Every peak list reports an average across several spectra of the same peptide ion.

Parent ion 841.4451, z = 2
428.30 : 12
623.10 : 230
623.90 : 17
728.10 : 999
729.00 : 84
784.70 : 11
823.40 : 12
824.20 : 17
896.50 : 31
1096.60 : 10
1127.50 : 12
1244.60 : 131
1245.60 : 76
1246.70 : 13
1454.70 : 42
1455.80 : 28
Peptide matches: {"NIPIPQM(+15.99)ESVEAPIK": "90%"}
Modifications: oxidation on M7 | Molecular formula: C74H124N18O24S | Calculated monoisotopic mass: 1680.8757 Da | Share of listed intensity explained: 88% | Residues the ladder does not order: N1-I2, P3-I4, P5-E11, A12-K15
Fragment assignments: 428.30 [y4+]; 1244.60 [y11+]; 623.10 [y11++]; 1454.70 [y13+]; 728.10 [y13++]; 1245.60 [y11+ isotope]; 1455.80 [y13+ isotope]

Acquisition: Organism: Rattus norvegicus. These are CID spectra. Fragment m/z values are accurate only to about 0.5.